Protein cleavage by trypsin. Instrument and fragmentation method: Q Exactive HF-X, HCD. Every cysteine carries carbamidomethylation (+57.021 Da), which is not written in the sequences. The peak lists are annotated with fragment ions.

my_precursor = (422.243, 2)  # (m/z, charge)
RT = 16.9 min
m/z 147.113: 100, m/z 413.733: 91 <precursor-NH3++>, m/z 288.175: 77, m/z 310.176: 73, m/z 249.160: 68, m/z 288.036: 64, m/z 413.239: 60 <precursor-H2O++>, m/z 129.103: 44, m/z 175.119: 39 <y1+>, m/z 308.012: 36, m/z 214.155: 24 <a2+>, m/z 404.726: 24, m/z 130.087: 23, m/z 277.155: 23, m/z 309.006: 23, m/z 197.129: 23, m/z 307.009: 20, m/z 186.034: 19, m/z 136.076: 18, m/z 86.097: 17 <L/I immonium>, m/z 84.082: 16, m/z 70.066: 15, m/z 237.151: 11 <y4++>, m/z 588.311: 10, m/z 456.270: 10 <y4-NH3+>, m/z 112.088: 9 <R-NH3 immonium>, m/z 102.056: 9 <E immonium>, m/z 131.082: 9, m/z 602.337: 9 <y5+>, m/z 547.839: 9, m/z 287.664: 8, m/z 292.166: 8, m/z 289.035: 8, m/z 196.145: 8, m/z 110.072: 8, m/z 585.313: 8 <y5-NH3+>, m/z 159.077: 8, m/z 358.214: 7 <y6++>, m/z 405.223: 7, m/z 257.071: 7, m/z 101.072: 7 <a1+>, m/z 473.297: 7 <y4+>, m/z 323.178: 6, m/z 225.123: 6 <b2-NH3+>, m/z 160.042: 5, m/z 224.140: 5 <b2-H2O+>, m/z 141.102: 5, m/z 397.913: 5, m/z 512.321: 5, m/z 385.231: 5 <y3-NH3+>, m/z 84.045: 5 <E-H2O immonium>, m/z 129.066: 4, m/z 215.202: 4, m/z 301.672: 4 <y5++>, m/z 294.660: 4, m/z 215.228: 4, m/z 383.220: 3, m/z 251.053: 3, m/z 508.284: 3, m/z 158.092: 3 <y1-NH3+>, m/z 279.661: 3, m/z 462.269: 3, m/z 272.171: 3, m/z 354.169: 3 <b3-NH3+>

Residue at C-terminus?
Arginine, R.

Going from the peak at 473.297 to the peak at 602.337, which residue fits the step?
Measured gap 129.040 versus residue mass 129.043: a match to glutamate (E).

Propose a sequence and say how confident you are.
QIEAARR (0.95)

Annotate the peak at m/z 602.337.
At m/z 602.337 the ion is y5+, which denotes the last 5 residues (EAARR), charge 1+.

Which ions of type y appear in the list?
y1, y4, y5 and y6.

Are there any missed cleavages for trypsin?
1 missed: after R6.